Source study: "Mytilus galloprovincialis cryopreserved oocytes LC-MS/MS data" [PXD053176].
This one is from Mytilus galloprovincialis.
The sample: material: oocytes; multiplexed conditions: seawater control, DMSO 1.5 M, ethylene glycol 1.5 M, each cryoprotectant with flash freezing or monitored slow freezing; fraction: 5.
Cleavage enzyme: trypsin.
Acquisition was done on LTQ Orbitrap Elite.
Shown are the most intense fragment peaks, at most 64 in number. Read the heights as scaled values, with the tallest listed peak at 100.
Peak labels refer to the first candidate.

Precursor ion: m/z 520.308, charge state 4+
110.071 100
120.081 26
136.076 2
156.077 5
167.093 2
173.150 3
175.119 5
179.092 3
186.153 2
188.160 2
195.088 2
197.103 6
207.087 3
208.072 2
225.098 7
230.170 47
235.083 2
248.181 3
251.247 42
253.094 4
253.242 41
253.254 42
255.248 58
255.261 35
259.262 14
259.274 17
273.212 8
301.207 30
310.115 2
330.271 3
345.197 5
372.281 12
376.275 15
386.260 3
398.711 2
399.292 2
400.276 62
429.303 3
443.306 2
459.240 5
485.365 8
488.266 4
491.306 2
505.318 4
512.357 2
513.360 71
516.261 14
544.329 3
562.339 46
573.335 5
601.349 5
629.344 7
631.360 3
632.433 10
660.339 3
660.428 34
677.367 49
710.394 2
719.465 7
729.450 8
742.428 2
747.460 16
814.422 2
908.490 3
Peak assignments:
y1 +R 175.119
y5 573.335
y6 +H 710.394
y8 +PT 908.490
b1 +(tmt)-D 345.197
b2 +N 459.240
b3 +G 516.261
b4 +L 629.344
b5 +L 742.428
a3 488.266
a4 601.349
immonium H 110.071
whole tag 230.170
Proposed peptides:
1) (tmt)-DNGLLAK(tmt)PTHGDIIR	0.99
Chemical formula: C86[13C]8H158N24[15N]2O26 | Matched intensity: 22% | Backbone bonds with an ion: 9 of 14 | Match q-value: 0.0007